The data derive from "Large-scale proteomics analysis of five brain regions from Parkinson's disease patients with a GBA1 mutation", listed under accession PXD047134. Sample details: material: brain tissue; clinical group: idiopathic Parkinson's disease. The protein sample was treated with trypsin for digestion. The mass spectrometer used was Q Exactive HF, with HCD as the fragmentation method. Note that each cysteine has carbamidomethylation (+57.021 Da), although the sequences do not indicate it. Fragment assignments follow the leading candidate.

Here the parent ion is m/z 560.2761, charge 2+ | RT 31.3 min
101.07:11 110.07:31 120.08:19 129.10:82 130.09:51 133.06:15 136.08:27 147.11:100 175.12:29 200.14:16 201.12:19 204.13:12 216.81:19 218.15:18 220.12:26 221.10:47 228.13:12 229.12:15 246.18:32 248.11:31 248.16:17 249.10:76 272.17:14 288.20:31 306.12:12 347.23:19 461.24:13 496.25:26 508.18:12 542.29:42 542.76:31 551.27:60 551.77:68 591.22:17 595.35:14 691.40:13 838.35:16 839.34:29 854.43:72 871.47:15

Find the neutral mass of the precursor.
The value is 1118.538 Da, the product of (m/z − 1.00728) and 2.

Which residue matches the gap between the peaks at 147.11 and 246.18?
Between the peaks lies a gap of 99.07, matching valine (V), for which the residue mass is 99.07.

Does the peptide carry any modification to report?
Yes. Modification(s): deamidation on N5.

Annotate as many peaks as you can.
147.11: y1
246.18: y2
347.23: y3
595.35: y5
854.43: y8
496.25: y9(2+)
129.10: y1-H2O
130.09: y1-NH3
248.11: b2-H2O
249.10: b2-NH3
306.12: b3-NH3
508.18: b5-NH3
101.07: a1
551.27: prec-H2O(2+)
551.77: prec-NH3(2+)
201.12: internal TV
110.07: imm. H
120.08: imm. F

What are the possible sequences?
QHGSN(+0.98)TFTVK (high, 95%)